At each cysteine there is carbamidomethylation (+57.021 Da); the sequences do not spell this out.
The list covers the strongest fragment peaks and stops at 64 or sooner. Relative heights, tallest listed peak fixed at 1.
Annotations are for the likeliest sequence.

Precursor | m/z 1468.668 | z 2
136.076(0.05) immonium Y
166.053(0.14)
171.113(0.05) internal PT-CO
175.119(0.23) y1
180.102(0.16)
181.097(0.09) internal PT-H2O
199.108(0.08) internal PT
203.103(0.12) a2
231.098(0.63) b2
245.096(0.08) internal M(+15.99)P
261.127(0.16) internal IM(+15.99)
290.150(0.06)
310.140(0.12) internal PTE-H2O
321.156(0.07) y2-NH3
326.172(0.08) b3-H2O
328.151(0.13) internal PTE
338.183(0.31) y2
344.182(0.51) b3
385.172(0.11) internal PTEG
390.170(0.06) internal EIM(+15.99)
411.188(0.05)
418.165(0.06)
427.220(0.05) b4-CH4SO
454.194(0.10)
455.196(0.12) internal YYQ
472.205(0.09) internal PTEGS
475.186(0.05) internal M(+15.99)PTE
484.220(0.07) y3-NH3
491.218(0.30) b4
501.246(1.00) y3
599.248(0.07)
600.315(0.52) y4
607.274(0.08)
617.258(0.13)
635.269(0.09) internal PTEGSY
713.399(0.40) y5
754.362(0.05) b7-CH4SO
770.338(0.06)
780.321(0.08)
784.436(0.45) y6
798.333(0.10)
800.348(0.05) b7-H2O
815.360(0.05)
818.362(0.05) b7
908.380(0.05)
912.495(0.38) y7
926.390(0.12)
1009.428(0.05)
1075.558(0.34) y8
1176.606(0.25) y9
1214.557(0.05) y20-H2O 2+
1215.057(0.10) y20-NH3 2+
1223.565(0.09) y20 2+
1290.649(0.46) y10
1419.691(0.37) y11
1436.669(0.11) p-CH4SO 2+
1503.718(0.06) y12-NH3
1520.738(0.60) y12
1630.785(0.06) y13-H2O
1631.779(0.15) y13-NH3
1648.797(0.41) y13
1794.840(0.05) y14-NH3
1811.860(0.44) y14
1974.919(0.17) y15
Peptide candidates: {"TEIM(+15.99)PTEGSYYQTENTYQALVYYR": "confident"}
PTMs: oxidation on M4 | Molecular formula: C131H190N30O45S | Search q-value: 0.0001 | Observed mass: 2935.321 Da | Order not shown by the fragments: T1-E2, P5-E7, G8-S9

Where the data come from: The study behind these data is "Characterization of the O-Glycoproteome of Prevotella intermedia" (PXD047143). This one is from Prevotella intermedia ATCC 25611 = DSM 20706. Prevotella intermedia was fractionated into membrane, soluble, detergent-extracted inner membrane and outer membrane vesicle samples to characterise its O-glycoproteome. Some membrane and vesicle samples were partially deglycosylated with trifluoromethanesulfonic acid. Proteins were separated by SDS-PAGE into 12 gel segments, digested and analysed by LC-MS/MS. Digestion: trypsin. Instrument used: Orbitrap Fusion Lumos.